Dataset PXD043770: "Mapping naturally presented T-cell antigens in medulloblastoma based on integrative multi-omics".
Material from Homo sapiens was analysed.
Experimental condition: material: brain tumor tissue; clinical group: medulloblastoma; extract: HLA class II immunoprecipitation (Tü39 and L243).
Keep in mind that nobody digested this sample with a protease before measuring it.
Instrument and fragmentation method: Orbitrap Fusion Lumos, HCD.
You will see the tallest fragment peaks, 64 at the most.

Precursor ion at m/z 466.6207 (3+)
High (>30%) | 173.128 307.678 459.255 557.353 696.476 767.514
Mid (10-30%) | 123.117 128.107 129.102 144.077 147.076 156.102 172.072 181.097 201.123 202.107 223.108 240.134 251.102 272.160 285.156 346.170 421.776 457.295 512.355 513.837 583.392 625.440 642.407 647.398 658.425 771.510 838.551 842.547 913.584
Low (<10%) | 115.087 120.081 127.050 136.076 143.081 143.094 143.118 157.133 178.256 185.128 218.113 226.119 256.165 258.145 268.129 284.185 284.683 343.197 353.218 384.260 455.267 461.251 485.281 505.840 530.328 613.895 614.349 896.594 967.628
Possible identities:
* NGLSLAALKKALAAG | almost certain, 99%
Modified residues: none | Elemental formula: C62H112N18O18 | Precursor error: +0.1 ppm | Neutral mass: 1396.840 Da | Order taken from the database: K10-L12, A14-G15
Matched peaks: {"a_2": 144.077, "y_2": 147.076, "b_2": 172.072, "y_3": 218.113, "internal GLS-H2O": 240.134, "internal LAA": 256.165, "internal GLS": 258.145, "b_3-NH3": 268.129, "internal SLA": 272.160, "b_3": 285.156, "internal SLAA": 343.197, "internal AALK": 384.260, "y_9++": 421.776, "y_10++": 457.295, "y_11++": 513.837, "y_6": 530.328, "y_12++": 557.353, "y_13++": 613.895, "y_14++": 642.407, "y_7": 658.425, "y_8": 771.510, "y_9": 842.547, "y_10": 913.584}